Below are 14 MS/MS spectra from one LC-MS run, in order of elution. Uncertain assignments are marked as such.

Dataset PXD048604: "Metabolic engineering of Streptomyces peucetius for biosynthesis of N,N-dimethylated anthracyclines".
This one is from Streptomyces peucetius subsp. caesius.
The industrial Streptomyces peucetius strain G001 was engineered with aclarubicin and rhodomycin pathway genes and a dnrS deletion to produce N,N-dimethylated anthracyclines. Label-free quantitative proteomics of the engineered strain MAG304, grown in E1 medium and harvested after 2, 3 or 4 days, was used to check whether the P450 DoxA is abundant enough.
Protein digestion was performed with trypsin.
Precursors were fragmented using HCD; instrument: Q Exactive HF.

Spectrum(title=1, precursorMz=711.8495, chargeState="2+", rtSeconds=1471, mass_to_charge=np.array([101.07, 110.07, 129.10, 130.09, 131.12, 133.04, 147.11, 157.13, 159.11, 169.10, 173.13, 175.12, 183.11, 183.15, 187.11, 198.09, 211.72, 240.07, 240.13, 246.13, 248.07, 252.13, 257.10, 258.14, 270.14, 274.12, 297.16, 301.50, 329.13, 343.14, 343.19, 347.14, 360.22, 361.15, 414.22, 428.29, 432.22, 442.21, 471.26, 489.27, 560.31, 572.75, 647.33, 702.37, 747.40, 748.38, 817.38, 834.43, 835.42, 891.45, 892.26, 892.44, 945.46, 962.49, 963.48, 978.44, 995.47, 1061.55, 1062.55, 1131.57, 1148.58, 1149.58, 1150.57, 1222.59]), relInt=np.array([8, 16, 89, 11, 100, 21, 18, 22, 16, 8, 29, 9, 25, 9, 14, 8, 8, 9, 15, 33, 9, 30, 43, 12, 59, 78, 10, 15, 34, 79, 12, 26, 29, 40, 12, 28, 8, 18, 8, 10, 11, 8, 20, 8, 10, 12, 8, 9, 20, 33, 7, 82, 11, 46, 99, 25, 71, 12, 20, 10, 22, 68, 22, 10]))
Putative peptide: LC[Carbamidomethyl]SVAGSTSAQ[Deamidated]NVK (0.90); else LC[Carbamidomethyl]SVAGSTSAQN[Deamidated]VK (0.10)
Same sequence; the site is what is uncertain.
Bonds covered: 11 of 13
Measured neutral mass: 1421.684 Da
Annotated peaks (best match): 147.11: y1 +K; 360.22: y3 +NV; 489.27: y4 +Q[Deamidated]; 560.31: y5 +A; 647.33: y6 +S; 748.38: y7 +T; 835.42: y8 +S; 892.44: y9 +G; 963.48: y10 +A; 1062.55: y11 +V; 1149.58: y12 +S; 274.12: b2 +LC[Carbamidomethyl]; 361.15: b3 +S; 129.10: y1-H2O; 130.09: y1-NH3; 471.26: y4-H2O; 945.46: y10-H2O; 1131.57: y12-H2O; 343.14: b3-H2O; 442.21: b4-H2O; 246.13: a2; 159.11: internal SV-CO; 169.10: internal SV-H2O; 187.11: internal SV; 240.13: internal SVA-H2O; 248.07: internal C[Carbamidomethyl]S; 258.14: internal SVA; 329.13: internal C[Carbamidomethyl]SV-H2O; 347.14: internal C[Carbamidomethyl]SV; 133.04: imm C(cam)

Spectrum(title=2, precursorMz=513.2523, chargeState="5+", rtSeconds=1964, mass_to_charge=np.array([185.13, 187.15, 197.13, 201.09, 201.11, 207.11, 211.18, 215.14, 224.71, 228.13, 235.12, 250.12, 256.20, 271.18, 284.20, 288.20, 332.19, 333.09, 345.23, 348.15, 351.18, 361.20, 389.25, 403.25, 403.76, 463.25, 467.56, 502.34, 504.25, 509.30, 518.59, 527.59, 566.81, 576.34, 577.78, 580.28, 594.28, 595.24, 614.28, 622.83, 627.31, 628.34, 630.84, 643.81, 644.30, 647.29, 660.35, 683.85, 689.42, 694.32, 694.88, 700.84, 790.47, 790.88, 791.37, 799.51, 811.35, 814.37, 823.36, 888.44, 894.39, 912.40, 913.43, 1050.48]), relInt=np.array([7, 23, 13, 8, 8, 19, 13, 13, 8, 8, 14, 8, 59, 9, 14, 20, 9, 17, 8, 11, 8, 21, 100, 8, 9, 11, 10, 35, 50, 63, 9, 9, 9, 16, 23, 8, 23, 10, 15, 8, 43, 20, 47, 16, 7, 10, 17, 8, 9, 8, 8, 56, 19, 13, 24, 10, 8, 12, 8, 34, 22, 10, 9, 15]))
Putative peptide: GLRDGDAEVHHVNPTC[Carbamidomethyl]GDEITLR selected as M+1 (0.90)
Bonds covered: 10 of 22
Measured neutral mass: 2561.225 Da (M+1 peak)
Annotated peaks: 288.20: y2 +LR; 389.25: y3 +T; 502.34: y4 +I; 614.28: b6; 814.37: b8 +AE; 913.43: b9 +V; 1050.48: b10 +H; 594.28: b11++ +H; 643.81: b12++ +V; 700.84: b13++ +N; 467.56: b13+++; 271.18: y2-NH3; 790.88: b15-H2O++; 791.37: b15-NH3++; 333.09: internal C[Carbamidomethyl]GD; 351.18: internal HVN

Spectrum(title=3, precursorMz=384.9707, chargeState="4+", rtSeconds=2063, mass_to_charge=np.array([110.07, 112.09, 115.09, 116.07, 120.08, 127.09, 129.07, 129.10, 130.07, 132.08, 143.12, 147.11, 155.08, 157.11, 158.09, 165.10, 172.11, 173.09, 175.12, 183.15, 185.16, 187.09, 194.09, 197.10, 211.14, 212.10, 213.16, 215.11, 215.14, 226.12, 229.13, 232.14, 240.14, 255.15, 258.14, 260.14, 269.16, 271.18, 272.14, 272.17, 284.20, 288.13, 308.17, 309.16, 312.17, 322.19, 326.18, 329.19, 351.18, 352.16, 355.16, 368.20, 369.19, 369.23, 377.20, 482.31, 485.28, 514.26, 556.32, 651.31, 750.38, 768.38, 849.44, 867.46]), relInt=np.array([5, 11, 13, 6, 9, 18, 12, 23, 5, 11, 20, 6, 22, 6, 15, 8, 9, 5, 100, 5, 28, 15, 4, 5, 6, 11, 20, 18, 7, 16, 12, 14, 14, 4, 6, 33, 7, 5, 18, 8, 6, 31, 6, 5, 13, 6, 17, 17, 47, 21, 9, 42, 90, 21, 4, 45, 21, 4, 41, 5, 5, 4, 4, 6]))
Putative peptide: EKPQEGVVLAVGPGR selected as M+1 (0.99)
Bonds covered: 8 of 14
Measured neutral mass: 1535.854 Da (M+1 peak)
Annotated peaks: 175.12: y1 +R; 232.14: y2 +G; 329.19: y3 +P; 165.10: y3++; 485.28: y5 +VG; 556.32: y6 +A; 258.14: b2 +EK; 768.38: b7; 867.46: b8 +V; 157.11: y1-H2O; 158.09: y1-NH3; 215.11: y2-NH3; 312.17: y3-NH3; 368.20: y4-H2O; 369.19: y4-NH3; 240.14: b2-H2O; 651.31: b6-H2O; 750.38: b7-H2O; 849.44: b8-H2O; 212.10: internal GPG; 284.20: internal VLA; 355.16: internal PQE; 112.09: imm R-NH3

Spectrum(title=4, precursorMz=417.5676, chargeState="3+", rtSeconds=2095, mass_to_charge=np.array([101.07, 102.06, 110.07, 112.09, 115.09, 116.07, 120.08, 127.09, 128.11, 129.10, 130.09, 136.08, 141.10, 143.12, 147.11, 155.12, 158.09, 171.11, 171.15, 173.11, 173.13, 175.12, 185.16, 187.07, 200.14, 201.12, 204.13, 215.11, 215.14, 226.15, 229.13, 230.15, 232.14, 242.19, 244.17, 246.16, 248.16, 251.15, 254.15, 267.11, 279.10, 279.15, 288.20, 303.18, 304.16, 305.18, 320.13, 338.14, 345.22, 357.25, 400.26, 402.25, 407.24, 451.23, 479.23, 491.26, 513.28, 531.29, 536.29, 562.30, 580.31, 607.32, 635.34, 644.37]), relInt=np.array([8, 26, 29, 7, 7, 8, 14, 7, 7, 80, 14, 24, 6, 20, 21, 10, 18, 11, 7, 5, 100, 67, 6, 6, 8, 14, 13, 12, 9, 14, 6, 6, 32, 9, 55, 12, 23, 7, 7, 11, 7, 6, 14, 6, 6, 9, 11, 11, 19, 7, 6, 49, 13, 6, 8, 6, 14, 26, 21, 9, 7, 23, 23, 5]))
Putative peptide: [Carbamidomethyl]-VIHEALEGIGR (0.70)
Measured neutral mass: 1249.681 Da
Annotated peaks: 175.12: y1 +R; 232.14: y2 +G; 345.22: y3 +I; 402.25: y4 +G; 531.29: y5 +E; 644.37: y6 +L; 491.26: y9++ +HEA; 407.24: b3 +[Carbamidomethyl]-VIH; 536.29: b4 +E; 607.32: b5 +A; 304.16: b5++; 158.09: y1-NH3; 215.11: y2-NH3; 513.28: y5-H2O; 129.10: a1; 242.19: a2; 143.12: internal GI-CO; 171.11: internal GI; 187.07: internal EG; 251.15: internal IH; 267.11: internal HE; 320.13: internal HEA-H2O; 338.14: internal HEA; 451.23: internal IHEA; 102.06: imm E; 110.07: imm H; 112.09: imm R-NH3

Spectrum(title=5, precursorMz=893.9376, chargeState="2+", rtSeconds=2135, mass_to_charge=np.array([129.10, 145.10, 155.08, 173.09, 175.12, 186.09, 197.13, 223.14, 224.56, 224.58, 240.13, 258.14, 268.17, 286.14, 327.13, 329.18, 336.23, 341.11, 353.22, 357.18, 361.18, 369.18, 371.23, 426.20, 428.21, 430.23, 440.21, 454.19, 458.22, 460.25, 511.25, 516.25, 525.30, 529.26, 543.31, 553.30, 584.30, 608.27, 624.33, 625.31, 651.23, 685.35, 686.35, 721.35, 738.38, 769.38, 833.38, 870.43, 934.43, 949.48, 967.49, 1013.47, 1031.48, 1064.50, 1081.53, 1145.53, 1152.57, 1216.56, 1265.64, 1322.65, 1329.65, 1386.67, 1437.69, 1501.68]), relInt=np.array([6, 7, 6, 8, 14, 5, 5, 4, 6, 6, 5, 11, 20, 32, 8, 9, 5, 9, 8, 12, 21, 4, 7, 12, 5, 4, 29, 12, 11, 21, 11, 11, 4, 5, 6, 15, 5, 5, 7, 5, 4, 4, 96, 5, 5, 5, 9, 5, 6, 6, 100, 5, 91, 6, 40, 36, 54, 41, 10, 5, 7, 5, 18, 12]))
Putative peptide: ATIN[Deamidated]GIANPTM[Oxidation]PEVGER (0.99)
Bonds covered: 12 of 16
Measured neutral mass: 1785.861 Da
Annotated peaks: 175.12: y1 +R; 361.18: y3 +GE; 460.25: y4 +V; 686.35: y6 +PE; 833.38: y7 +M[Oxidation]; 934.43: y8 +T; 1031.48: y9 +P; 516.25: y9++; 1145.53: y10 +N; 1216.56: y11 +A; 1329.65: y12 +I; 1386.67: y13 +G; 173.09: b2 +AT; 458.22: b5 +IN[Deamidated]G; 769.38: y7-CH4SO; 870.43: y8-CH4SO; 967.49: y9-CH4SO; 1013.47: y9-H2O; 1081.53: y10-CH4SO; 1152.57: y11-CH4SO; 1437.69: y14-CH4SO; 155.08: b2-H2O; 268.17: b3-H2O; 440.21: b5-H2O; 553.30: b6-H2O; 624.33: b7-H2O; 738.38: b8-H2O; 145.10: a2; 430.23: a5; 186.09: internal AN; 286.14: internal IN[Deamidated]G; 357.18: internal N[Deamidated]GIA

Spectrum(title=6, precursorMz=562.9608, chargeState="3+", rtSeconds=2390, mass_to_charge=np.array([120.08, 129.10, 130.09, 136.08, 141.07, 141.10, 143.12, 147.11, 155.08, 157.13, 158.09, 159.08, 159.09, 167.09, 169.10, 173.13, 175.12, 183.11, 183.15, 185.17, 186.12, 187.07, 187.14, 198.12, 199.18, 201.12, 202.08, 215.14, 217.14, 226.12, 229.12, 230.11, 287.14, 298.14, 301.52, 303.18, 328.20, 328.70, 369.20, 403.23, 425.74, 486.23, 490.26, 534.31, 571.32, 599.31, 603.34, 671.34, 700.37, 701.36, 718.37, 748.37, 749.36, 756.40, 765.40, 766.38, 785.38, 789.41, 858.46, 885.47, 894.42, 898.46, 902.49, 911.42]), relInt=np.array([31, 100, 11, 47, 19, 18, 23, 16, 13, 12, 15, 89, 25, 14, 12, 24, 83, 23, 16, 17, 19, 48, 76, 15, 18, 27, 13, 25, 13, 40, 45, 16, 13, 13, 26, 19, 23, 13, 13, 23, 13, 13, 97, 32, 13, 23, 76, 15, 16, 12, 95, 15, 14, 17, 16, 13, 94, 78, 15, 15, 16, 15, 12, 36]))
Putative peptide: DALGK[Carbamidomethyl]ENIADLSVER (0.60); else DALGKE[Carbamidomethyl]NIADLSVER (0.10)
Same sequence; the site is what is uncertain.
Measured neutral mass: 1685.861 Da
Annotated peaks (best match): 175.12: y1 +R; 403.23: y3 +VE; 490.26: y4 +S; 603.34: y5 +L; 718.37: y6 +D; 789.41: y7 +A; 902.49: y8 +I; 187.07: b2 +DA; 671.34: b6; 785.38: b7 +N; 898.46: b8 +I; 599.31: b11++ +ADL; 158.09: y1-NH3; 287.14: y2-NH3; 700.37: y6-H2O; 701.36: y6-NH3; 885.47: y8-NH3; 748.37: b14-NH3++; 159.08: a2; 173.13: internal LS-CO; 183.11: internal LS-H2O; 201.12: internal LS; 229.12: internal DL; 486.23: internal GK[Carbamidomethyl]EN

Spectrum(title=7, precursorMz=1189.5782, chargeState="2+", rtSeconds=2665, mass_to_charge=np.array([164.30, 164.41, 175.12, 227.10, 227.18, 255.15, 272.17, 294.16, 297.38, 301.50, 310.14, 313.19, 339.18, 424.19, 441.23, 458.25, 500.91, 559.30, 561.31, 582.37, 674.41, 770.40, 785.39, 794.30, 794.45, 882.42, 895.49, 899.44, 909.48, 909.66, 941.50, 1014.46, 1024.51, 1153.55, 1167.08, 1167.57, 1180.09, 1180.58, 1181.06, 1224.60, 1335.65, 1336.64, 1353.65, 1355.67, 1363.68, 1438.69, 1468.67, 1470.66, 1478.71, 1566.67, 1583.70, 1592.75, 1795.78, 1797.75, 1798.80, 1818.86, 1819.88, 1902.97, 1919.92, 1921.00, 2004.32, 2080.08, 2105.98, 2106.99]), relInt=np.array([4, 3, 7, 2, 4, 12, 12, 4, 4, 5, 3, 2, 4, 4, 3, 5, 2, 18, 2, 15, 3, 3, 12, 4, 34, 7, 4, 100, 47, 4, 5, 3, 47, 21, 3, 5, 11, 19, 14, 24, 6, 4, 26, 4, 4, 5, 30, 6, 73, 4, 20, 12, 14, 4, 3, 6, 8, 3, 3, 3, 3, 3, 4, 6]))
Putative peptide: ILAGARPDDDEPIDNPETWPR selected as M+1 (0.99)
Bonds covered: 13 of 20
Measured neutral mass: 2377.142 Da (M+1 peak)
Annotated peaks: 175.12: y1 +R; 272.17: y2 +P; 458.25: y3 +W; 559.30: y4 +T; 785.39: y6 +PE; 899.44: y7 +N; 1014.46: y8 +D; 1224.60: y10 +PI; 1353.65: y11 +E; 1468.67: y12 +D; 1583.70: y13 +D; 1795.78: y15 +PD; 227.18: b2 +IL; 582.37: b6; 794.45: b8 +PD; 909.48: b9 +D; 1024.51: b10 +D; 1153.55: b11 +E; 1363.68: b13 +PI; 1478.71: b14 +D; 1592.75: b15 +N; 1818.86: b17 +PE; 1919.92: b18 +T; 2105.98: b19 +W; 255.15: y2-NH3; 441.23: y3-NH3; 882.42: y7-NH3; 1335.65: y11-H2O; 1566.67: y13-NH3; 227.10: internal EP; 313.19: internal LAGA; 2106.99: b19 isotope

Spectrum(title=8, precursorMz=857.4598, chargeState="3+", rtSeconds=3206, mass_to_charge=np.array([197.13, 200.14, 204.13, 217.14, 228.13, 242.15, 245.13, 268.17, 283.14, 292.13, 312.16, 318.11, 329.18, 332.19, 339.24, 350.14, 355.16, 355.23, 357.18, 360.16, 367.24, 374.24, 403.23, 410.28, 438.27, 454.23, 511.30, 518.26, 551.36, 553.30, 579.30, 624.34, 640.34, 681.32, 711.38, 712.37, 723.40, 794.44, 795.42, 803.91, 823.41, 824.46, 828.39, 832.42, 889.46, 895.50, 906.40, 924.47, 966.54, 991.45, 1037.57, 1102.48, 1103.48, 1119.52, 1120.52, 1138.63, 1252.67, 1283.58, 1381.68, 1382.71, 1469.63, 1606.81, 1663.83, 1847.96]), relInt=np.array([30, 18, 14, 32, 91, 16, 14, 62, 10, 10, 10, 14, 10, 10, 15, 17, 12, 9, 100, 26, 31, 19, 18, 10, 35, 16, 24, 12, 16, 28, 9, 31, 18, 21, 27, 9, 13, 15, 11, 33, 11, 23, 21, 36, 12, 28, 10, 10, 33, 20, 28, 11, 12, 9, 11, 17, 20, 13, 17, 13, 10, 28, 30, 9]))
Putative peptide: [Carbamidomethyl]-IGEPVAVALGPGAENTAAALAEHGAVK (0.75)
Measured neutral mass: 2569.358 Da
Annotated peaks: 374.24: y4; 511.30: y5 +H; 640.34: y6 +E; 711.38: y7 +A; 824.46: y8 +L; 895.50: y9 +A; 966.54: y10 +A; 1037.57: y11 +A; 1138.63: y12 +T; 1252.67: y13 +N; 1606.81: y17; 803.91: y17++; 1663.83: y18 +G; 832.42: y18++; 1847.96: y20 +AL; 924.47: y20++; 228.13: b2 +[Carbamidomethyl]-IG; 357.18: b3 +E; 454.23: b4 +P; 553.30: b5 +V; 624.34: b6 +A; 723.40: b7 +V; 794.44: b8 +A; 823.41: y18-H2O++; 200.14: a2; 329.18: a3; 197.13: internal PV; 242.15: internal AVA; 268.17: internal PVA; 283.14: internal GPGA; 355.16: internal PGAE; 355.23: internal AVAL; 367.24: internal PVAV; 438.27: internal PVAVA; 551.36: internal PVAVAL

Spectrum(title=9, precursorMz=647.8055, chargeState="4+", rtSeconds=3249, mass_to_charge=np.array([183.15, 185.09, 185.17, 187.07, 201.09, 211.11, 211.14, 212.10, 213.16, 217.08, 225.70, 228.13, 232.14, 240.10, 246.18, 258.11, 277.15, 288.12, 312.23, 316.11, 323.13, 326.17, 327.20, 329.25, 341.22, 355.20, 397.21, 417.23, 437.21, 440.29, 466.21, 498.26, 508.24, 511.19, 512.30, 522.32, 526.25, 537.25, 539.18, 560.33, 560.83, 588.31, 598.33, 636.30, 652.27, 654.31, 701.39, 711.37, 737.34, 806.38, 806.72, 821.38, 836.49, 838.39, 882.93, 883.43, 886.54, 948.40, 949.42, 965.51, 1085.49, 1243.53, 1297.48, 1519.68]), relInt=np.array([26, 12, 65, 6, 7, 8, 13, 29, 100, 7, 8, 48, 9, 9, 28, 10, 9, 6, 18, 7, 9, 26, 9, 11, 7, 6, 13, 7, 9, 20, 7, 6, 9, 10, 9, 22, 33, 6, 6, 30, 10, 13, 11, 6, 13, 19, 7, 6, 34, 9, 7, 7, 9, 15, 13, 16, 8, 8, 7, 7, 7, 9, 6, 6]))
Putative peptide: ATN[Deamidated]GDNHLGGDDWDQRVVDYLVK (0.50)
Measured neutral mass: 2587.193 Da
Annotated peaks: 246.18: y2 +VK; 522.32: y4 +YL; 560.33: y9++; 882.93: y15++; 288.12: b3 +ATN[Deamidated]; 883.43: y15++ isotope

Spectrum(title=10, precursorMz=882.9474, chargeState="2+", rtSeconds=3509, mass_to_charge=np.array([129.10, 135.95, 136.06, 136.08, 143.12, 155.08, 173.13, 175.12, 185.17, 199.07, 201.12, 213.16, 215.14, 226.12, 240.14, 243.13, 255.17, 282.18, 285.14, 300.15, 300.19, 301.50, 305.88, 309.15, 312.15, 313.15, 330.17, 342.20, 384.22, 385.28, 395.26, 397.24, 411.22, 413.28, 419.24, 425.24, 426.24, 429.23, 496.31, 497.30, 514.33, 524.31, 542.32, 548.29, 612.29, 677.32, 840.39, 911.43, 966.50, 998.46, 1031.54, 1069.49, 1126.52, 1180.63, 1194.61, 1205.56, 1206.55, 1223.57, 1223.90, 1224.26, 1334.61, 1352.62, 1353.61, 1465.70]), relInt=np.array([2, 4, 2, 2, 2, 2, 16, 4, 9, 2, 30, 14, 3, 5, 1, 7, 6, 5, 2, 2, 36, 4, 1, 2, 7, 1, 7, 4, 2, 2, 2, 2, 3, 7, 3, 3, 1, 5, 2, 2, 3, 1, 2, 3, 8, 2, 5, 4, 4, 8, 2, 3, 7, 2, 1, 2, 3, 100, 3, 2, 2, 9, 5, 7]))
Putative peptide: SLVLEPGASAYEELMR (0.99)
Bonds covered: 13 of 15
Measured neutral mass: 1763.880 Da
Annotated peaks: 175.12: y1 +R; 419.24: y3 +LM; 548.29: y4 +E; 677.32: y5 +E; 840.39: y6 +Y; 911.43: y7 +A; 998.46: y8 +S; 1069.49: y9 +A; 1126.52: y10 +G; 1223.57: y11 +P; 612.29: y11++; 1352.62: y12 +E; 1465.70: y13 +L; 201.12: b2 +SL; 300.19: b3 +V; 413.28: b4 +L; 542.32: b5 +E; 1205.56: y11-H2O; 1206.55: y11-NH3; 1334.61: y12-H2O; 282.18: b3-H2O; 395.26: b4-H2O; 524.31: b5-H2O; 173.13: a2; 155.08: internal PG; 185.17: internal LV-CO; 213.16: internal LV; 215.14: internal LE-CO; 226.12: internal PGA; 243.13: internal LE; 342.20: internal VLE; 136.08: imm Y

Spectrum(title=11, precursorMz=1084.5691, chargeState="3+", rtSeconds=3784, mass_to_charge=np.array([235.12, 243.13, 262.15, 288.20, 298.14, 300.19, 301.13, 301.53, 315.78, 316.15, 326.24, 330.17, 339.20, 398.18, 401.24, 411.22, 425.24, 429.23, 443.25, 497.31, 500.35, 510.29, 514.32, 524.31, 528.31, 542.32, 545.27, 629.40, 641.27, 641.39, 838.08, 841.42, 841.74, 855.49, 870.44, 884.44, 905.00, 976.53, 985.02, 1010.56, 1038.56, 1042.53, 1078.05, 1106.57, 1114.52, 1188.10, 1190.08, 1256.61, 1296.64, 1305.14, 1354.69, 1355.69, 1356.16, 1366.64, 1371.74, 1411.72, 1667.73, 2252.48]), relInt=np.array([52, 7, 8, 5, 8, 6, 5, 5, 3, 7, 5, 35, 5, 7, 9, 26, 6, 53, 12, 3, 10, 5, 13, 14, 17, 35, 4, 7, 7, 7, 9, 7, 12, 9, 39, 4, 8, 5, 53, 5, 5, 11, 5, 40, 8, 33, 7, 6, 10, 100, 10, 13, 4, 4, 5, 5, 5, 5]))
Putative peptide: IVSELVPHYGADC[Carbamidomethyl]PAAVVAMASRPEELVLR selected as M+2 (0.99)
Bonds covered: 16 of 29
Measured neutral mass: 3250.685 Da (M+2 peak)
Annotated peaks: 288.20: y2 +LR; 500.35: y4 +LV; 629.40: y5 +E; 855.49: y7 +PE; 1371.74: y12; 905.00: y17++; 985.02: y18++ +C[Carbamidomethyl]; 1042.53: y19++ +D; 1078.05: y20++ +A; 1106.57: y21++ +G; 1188.10: y22++ +Y; 1256.61: y23++ +H; 1305.14: y24++ +P; 1354.69: y25++ +V; 300.19: b3 +IVS; 429.23: b4 +E; 542.32: b5 +L; 641.39: b6 +V; 1038.56: b9 +PHY; 1296.64: y24-NH3++; 411.22: b4-H2O; 524.31: b5-H2O; 401.24: a4; 514.32: a5; 1010.56: a9; 235.12: internal PH; 243.13: internal EL; 298.14: internal VSE-H2O; 301.13: internal HY; 316.15: internal VSE; 326.24: internal LVL; 330.17: internal SEL; 339.20: internal PAAV; 398.18: internal PHY; 641.27: internal PHYGAD

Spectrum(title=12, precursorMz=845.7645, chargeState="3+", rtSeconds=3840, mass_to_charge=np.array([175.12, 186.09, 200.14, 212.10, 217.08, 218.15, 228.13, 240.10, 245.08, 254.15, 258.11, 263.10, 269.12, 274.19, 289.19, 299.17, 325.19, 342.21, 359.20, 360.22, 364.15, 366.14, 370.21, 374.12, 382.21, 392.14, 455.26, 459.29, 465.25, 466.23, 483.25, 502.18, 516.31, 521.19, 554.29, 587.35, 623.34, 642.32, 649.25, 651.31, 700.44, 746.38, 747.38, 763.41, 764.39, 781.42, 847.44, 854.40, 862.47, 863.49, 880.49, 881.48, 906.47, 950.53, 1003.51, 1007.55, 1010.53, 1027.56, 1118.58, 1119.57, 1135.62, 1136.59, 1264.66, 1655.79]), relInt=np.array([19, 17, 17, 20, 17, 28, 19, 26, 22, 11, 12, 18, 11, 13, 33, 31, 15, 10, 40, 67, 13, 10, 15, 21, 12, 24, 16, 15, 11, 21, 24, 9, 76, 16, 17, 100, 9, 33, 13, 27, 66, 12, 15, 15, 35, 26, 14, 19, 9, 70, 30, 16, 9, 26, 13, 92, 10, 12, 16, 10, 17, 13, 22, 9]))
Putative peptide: TGPNIANLVFN[Deamidated]EEQGSYLAGVAAAK (0.70); else TGPNIANLVFNEEQ[Deamidated]GSYLAGVAAAK (0.15)
Measured neutral mass: 2534.272 Da
Annotated peaks (best match): 218.15: y2 +AK; 289.19: y3 +A; 360.22: y4 +A; 459.29: y5 +V; 516.31: y6 +G; 587.35: y7 +A; 700.44: y8 +L; 863.49: y9 +Y; 950.53: y10 +S; 1007.55: y11 +G; 1135.62: y12 +Q; 1264.66: y13 +E; 1655.79: y16 +FN[Deamidated]E; 483.25: b5; 554.29: b6 +A; 781.42: b8 +NL; 880.49: b9 +V; 1027.56: b10 +F; 200.14: y2-H2O; 342.21: y4-H2O; 1118.58: y12-NH3; 465.25: b5-H2O; 466.23: b5-NH3; 651.31: b7-NH3; 763.41: b8-H2O; 764.39: b8-NH3; 862.47: b9-H2O; 1010.53: b10-NH3; 228.13: a3; 455.26: a5; 186.09: internal AN; 212.10: internal PN; 217.08: internal N[Deamidated]E-CO; 240.10: internal EQ-H2O; 245.08: internal N[Deamidated]E; 258.11: internal EQ; 263.10: internal FN[Deamidated]; 269.12: internal GPN; 299.17: internal NIA; 325.19: internal PNI; 374.12: internal N[Deamidated]EE; 382.21: internal GPNI; 392.14: internal FN[Deamidated]E; 502.18: internal N[Deamidated]EEQ; 521.19: internal FN[Deamidated]EE

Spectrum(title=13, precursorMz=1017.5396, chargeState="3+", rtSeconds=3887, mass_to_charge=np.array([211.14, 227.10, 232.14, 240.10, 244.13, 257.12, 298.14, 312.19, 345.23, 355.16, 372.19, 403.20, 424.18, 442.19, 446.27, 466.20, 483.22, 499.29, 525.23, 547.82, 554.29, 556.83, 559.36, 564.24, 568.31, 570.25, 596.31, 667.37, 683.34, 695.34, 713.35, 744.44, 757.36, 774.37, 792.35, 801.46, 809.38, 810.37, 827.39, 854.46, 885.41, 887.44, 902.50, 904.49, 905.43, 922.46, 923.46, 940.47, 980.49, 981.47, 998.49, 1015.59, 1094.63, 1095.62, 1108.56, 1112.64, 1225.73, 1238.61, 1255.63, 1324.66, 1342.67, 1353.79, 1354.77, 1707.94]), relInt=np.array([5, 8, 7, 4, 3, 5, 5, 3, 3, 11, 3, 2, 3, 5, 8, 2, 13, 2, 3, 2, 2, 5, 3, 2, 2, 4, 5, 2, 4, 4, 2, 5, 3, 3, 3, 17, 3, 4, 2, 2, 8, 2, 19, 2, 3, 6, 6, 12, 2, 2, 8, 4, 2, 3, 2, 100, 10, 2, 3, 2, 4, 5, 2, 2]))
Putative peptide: SGPEATGLNLPAFSPEQQLPLTGGQITIGR selected as M+1 (0.99)
Bonds covered: 18 of 29
Measured neutral mass: 3049.597 Da (M+1 peak)
Annotated peaks: 232.14: y2 +GR; 345.23: y3 +I; 446.27: y4 +T; 559.36: y5 +I; 744.44: y7 +GQ; 801.46: y8 +G; 902.50: y9 +T; 1015.59: y10 +L; 1112.64: y11 +P; 556.83: y11++; 1225.73: y12 +L; 1353.79: y13 +Q; 1707.94: y16 +PEQ; 854.46: y16++; 442.19: b5; 713.35: b8 +TGL; 827.39: b9 +N; 940.47: b10 +L; 1108.56: b12 +PA; 1255.63: b13 +F; 1342.67: b14 +S; 499.29: y10-H2O++; 1094.63: y11-H2O; 1095.62: y11-NH3; 547.82: y11-H2O++; 424.18: b5-H2O; 525.23: b6-H2O; 695.34: b8-H2O; 809.38: b9-H2O; 810.37: b9-NH3; 922.46: b10-H2O; 923.46: b10-NH3; 1238.61: b13-NH3; 1324.66: b14-H2O; 211.14: internal LP; 227.10: internal PE; 257.12: internal QQ; 298.14: internal PEA; 312.19: internal PLT; 355.16: internal PEQ; 403.20: internal PAFS; 483.22: internal PEQQ; 554.29: internal PLTGGQ; 596.31: internal PEQQL

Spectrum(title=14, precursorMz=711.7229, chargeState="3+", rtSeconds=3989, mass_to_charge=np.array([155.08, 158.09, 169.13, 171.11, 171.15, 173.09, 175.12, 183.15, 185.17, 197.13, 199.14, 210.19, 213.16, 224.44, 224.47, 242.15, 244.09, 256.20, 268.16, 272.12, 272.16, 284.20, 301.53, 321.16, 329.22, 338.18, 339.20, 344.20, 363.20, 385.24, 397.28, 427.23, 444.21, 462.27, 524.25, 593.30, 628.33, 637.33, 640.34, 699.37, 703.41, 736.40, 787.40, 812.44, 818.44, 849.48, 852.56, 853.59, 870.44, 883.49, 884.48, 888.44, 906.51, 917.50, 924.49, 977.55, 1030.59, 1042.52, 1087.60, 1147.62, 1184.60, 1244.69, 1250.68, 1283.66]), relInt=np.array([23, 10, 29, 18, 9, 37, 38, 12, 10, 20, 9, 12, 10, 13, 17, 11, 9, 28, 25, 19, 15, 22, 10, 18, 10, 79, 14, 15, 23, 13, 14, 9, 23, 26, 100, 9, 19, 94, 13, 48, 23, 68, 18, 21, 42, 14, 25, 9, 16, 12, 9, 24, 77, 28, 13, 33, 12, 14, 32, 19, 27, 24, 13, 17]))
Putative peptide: TAVGDPVFTPGLAGLVLGEYR selected as M+1 (0.99)
Bonds covered: 15 of 20
Measured neutral mass: 2132.147 Da (M+1 peak)
Annotated peaks: 175.12: y1 +R; 338.18: y2 +Y; 524.25: y4 +GE; 637.33: y5 +L; 736.40: y6 +V; 849.48: y7 +L; 906.51: y8 +G; 977.55: y9 +A; 1244.69: y12 +PGL; 173.09: b2 +TA; 272.16: b3 +V; 444.21: b5 +GD; 640.34: b7 +PV; 787.40: b8 +F; 888.44: b9 +T; 1042.52: b11 +PG; 1283.66: b14 +LAG; 158.09: y1-NH3; 321.16: y2-NH3; 155.08: b2-H2O; 870.44: b9-H2O; 169.13: internal PV-CO; 171.11: internal AV; 185.17: internal LV-CO; 197.13: internal PV; 213.16: internal LV; 242.15: internal GLA; 268.16: internal PGL; 272.12: internal VGD; 344.20: internal PVF